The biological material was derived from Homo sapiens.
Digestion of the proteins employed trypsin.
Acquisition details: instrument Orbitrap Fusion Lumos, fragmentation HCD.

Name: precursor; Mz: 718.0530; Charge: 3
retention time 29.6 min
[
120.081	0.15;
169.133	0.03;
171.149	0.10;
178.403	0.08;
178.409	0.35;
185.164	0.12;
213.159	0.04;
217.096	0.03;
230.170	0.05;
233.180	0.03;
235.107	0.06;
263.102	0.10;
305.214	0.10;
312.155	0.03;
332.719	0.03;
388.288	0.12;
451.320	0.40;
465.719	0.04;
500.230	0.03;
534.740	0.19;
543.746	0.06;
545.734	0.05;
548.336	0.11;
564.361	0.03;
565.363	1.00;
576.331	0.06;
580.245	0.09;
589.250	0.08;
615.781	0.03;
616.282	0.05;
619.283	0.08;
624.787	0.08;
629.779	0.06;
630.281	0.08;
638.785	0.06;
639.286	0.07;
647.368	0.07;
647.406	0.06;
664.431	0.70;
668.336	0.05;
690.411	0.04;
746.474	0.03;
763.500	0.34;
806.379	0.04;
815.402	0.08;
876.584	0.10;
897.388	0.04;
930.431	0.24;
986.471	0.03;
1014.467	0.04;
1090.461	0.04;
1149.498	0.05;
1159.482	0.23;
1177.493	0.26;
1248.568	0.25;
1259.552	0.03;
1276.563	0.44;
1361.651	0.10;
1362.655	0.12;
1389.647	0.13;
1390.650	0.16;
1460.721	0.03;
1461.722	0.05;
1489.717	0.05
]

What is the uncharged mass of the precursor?
Result 2151.137 Da; calc: (m/z − 1.00728) × 3.

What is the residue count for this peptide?
Length: 16 residues.

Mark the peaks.
y1+ +K(+304.21) 451.320, y2+ +N 565.363, y3+ +V 664.431, y3++ 332.719, y4+ +V 763.500, y5+ +I 876.584, b2+ +FD 263.102, b5+ +AER 619.283, b7+ +PV 815.402, b8+ +D 930.431, b8++ 465.719, b9+ +C(+57.02) 1090.461, b9++ 545.734, b10+ +S 1177.493, b10++ 589.250, b11+ +V 1276.563, b11++ 638.785, b12+ +I 1389.647, y2-NH3+ 548.336, y3-NH3+ 647.406, y4-NH3+ 746.474, b10-H2O+ 1159.482, b10-H2O++ 580.245, b11-H2O++ 629.779, a2+ 235.107, a10+ 1149.498, a11+ 1248.568, a12+ 1361.651, int VI-CO 185.164, int VI 213.159, int PVD 312.155, immonium F 120.081, cleaved tag 305.214, b11-H2O++ 13C 630.281, b11++ 13C 639.286, a12+ 13C 1362.655, b12+ 13C 1390.650

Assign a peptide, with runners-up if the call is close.
FDAERPVDC(+57.02)SVIVVNK(+304.21) (0.99)

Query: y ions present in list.
y1, y2, y3, y4 and y5.

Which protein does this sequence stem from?
Nuclear receptor coactivator 5 (NCOA5, Q9HCD5), residues 192 to 207.

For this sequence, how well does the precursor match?
Referenced to the computed m/z of 718.0512, the error is +2.5 ppm.